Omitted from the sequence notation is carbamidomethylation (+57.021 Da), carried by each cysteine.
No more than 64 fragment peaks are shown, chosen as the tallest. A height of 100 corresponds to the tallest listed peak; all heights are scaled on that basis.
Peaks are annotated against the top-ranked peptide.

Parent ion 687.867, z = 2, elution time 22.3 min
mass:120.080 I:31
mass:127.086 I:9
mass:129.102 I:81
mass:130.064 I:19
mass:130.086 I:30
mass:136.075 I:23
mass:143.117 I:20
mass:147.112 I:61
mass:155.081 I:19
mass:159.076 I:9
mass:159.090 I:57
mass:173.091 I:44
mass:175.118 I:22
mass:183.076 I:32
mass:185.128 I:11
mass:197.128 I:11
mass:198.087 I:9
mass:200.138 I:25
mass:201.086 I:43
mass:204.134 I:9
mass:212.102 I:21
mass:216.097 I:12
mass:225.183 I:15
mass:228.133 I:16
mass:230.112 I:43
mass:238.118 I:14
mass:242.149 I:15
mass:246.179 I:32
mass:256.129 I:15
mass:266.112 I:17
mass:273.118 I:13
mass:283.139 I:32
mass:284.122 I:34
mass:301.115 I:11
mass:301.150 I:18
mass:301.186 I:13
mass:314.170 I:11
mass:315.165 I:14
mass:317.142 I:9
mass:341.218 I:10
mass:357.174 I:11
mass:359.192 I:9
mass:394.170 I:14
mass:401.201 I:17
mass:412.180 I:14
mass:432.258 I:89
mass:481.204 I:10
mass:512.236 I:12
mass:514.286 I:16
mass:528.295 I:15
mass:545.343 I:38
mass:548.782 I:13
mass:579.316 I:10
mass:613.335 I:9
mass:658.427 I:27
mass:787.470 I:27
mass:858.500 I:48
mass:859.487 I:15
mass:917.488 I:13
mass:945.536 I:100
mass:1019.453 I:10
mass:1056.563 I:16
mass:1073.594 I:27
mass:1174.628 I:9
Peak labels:
m/z 147.112: y1
m/z 246.179: y2
m/z 432.258: y3
m/z 545.343: y4
m/z 658.427: y5
m/z 787.470: y6
m/z 858.500: y7
m/z 945.536: y8
m/z 1073.594: y9
m/z 1174.628: y10
m/z 201.086: b2
m/z 129.102: y1-H2O
m/z 130.086: y1-NH3
m/z 1056.563: y9-NH3
m/z 528.295: y9-H2O++
m/z 579.316: y10-NH3++
m/z 183.076: b2-H2O
m/z 284.122: b3-H2O
m/z 412.180: b4-H2O
m/z 173.091: a2
m/z 159.076: internal SA
m/z 198.087: internal QS-H2O
m/z 212.102: internal TQ-H2O
m/z 216.097: internal QS
m/z 230.112: internal TQ
m/z 283.139: internal ATQ-H2O
m/z 301.150: internal ATQ
m/z 314.170: internal AEI
m/z 317.142: internal TQS
m/z 401.201: internal SAEI
m/z 159.090: W immonium
Putative peptide: EATQSAEIIWVK - 0.99
Mods: none
Formula: C62H99N15O20
Calculated mass: 1373.7191 Da
Bonds covered: 10 of 11
Observed mass: 1373.719 Da
Order taken from the database: E1-A2

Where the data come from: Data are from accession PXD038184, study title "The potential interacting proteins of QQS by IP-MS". Sampled organism(s): Arabidopsis thaliana. Sample details: material: anthers; time: flower stage 12-15; extract: immunoprecipitate. Peptides were produced with trypsin as the protease. Data were collected with HCD fragmentation on LTQ.